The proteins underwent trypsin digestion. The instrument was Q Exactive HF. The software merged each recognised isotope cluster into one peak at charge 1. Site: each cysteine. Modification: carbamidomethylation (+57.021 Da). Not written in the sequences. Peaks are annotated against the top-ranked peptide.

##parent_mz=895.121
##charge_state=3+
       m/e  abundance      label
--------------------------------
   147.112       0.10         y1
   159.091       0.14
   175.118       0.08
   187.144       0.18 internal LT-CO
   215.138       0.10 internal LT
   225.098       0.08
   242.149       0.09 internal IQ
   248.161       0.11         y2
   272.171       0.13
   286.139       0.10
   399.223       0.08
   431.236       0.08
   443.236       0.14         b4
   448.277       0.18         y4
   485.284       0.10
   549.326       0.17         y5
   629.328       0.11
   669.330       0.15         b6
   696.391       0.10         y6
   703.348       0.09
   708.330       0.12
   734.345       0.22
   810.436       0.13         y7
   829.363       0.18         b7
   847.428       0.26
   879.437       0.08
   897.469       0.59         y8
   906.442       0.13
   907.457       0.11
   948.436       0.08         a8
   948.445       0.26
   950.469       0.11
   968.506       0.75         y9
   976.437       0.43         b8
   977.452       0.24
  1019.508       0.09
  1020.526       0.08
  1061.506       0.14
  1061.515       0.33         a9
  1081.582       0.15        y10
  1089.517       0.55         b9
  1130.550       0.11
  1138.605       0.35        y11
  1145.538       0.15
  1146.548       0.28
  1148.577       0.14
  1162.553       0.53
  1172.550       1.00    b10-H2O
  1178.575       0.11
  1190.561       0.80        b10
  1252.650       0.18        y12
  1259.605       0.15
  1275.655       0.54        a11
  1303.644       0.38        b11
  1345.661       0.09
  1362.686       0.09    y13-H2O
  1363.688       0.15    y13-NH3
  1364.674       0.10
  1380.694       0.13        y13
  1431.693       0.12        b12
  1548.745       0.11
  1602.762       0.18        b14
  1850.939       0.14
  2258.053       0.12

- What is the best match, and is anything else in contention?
  - ATNRPECFLTIQNGLASNFTSLTK (confidence 0.99)

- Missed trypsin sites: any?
  No missed cleavages.

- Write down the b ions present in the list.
  b4, b6, b7, b8, b9, b10, b11, b12 and b14.

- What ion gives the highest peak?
  Assignment for m/z 1172.550: b10-H2O, i.e. the first 10 residues (ATNRPECFLT), charge 1+ after loss of water.

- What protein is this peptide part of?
  U3 small nucleolar ribonucleoprotein protein MPP10 (Mphosph10, A0A061IAD5), residues 21 to 44; number of other genes with the same peptide: 1.